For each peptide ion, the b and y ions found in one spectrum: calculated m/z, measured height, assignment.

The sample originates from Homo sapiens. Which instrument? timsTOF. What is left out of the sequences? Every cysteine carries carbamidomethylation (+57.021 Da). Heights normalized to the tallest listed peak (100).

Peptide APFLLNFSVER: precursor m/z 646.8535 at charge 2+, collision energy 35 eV
- 316.166 (97) = b3;
- 490.262 (100) = y4;
- 637.330 (35) = y5;
- 656.377 (40) = b6;
- 751.373 (62) = y6;
- 864.457 (41) = y7;
- 977.541 (30) = y8;
- 1124.610 (14) = y9

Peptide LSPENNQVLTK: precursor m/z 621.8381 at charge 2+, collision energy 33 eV
- 361.245 (19) = y3;
- 460.313 (59) = y4;
- 702.414 (51) = y6;
- 816.457 (9) = y7;
- 882.432 (39) = b8;
- 945.500 (71) = y8;
- 1042.553 (8) = y9;
- 1096.563 (100) = b10

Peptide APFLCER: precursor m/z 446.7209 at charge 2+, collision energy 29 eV
- 429.250 (5) = b4;
- 464.192 (13) = y3;
- 577.276 (100) = y4;
- 718.323 (15) = b6;
- 724.345 (57) = y5;
- 821.397 (4) = y6

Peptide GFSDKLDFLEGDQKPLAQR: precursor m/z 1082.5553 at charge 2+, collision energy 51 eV
- 374.215 (99) = y3;
- 487.299 (38) = y4;
- 535.251 (48) = b5;
- 584.352 (84) = y5;
- 648.335 (85) = b6;
- 712.446 (28) = y6;
- 763.362 (63) = b7;
- 840.505 (100) = y7;
- 1012.553 (58) = y9;
- 1023.515 (68) = b9;
- 1141.596 (19) = y10;
- 1516.775 (22) = y13;
- 1580.759 (22) = b14

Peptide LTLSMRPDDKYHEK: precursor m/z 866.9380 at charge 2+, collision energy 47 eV
- 276.155 (64) = y2;
- 413.214 (35) = y3;
- 576.278 (60) = y4;
- 704.373 (72) = y5;
- 819.400 (38) = y6;
- 914.476 (73) = b8;
- 1029.503 (100) = b9;
- 1320.662 (30) = b11

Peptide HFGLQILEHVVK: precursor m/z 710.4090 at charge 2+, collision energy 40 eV
- 246.181 (63) = y2;
- 285.135 (100) = b2;
- 345.250 (34) = y3;
- 455.240 (85) = b4;
- 482.309 (38) = y4;
- 583.299 (45) = b5;
- 611.351 (88) = y5;
- 696.383 (36) = b6;
- 809.467 (15) = b7;
- 938.509 (26) = b8;
- 965.578 (55) = y8;
- 1075.568 (16) = b9;
- 1078.662 (39) = y9;
- 1135.683 (44) = y10;
- 1174.637 (31) = b10

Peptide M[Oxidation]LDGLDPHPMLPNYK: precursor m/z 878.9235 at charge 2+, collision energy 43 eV
- 310.176 (55) = y2;
- 376.154 (40) = b3;
- 521.272 (52) = y4;
- 546.259 (43) = b5;
- 634.356 (45) = y5;
- 661.286 (43) = b6;
- 862.449 (36) = y7;
- 895.398 (8) = b8;
- 992.451 (43) = b9;
- 1096.561 (100) = y9

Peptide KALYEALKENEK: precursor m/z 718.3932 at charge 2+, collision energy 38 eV
- 313.223 (63) = b3;
- 390.198 (88) = y3;
- 476.287 (31) = b4;
- 519.241 (52) = y4;
- 647.336 (100) = y5;
- 676.366 (41) = b6;
- 760.420 (38) = y6;
- 789.451 (72) = b7;
- 831.457 (63) = y7;
- 960.500 (57) = y8;
- 1236.647 (23) = y10;
- 1307.684 (36) = y11